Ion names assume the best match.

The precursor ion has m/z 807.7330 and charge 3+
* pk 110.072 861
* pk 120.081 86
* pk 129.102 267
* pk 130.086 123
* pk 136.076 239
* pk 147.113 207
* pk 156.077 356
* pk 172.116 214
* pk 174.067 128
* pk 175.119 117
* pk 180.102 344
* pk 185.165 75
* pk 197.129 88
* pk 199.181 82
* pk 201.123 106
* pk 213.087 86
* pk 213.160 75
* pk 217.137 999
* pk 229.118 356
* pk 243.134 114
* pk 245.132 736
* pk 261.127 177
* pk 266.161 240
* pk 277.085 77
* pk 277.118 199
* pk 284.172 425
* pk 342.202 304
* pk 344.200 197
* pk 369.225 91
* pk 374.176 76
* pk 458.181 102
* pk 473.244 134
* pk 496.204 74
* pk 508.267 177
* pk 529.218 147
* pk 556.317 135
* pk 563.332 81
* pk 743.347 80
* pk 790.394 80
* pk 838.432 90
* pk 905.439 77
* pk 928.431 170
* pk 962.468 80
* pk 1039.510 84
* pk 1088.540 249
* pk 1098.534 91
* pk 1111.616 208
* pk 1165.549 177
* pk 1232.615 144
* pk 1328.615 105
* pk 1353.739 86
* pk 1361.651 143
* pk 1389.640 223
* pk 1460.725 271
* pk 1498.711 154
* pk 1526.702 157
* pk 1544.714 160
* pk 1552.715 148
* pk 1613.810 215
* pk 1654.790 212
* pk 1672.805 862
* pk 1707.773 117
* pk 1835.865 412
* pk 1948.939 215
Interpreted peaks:
147.113 y1
284.172 y2
508.267 y4
962.468 y8
1232.615 y11
1361.651 y12
1460.725 y13
1672.805 y15
1835.865 y16
1948.939 y17
1039.510 y18++
245.132 b2
344.200 b3
473.244 b4
129.102 y1-H2O
130.086 y1-NH3
266.161 y2-H2O
1654.790 y15-H2O
217.137 a2
185.165 internal LV-CO
201.123 internal VE-CO
213.087 internal PD
213.160 internal LV
229.118 internal VE
243.134 internal EL
342.202 internal LVE
110.072 immonium H
136.076 immonium Y
Proposed peptides:
1) MLVELYPDVEGGRPIEDSHHK (0.99)
Mods: none | Calculated monoisotopic mass: 2420.1794 Da | Precursor error: -0.9 ppm | Intensity explained: 61% | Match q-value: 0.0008 | Taxon: Spodoptera frugiperda

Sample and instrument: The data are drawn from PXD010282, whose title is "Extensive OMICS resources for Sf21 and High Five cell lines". Species in the dataset: Spodoptera frugiperda and Trichoplusia ni. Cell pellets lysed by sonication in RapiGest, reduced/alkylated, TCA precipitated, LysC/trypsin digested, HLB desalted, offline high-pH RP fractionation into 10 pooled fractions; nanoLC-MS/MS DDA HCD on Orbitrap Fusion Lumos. Conditions of this sample: strain: Sf21; material: cells; extract: tryptic peptides, high pH reversed-phase prefractionated; method: MaxQuant Andromeda peak list, HCD FTMS. The peptides result from digestion with trypsin. The peak lists were processed by MaxQuant, which moves fragments of known charge to their 1+ m/z.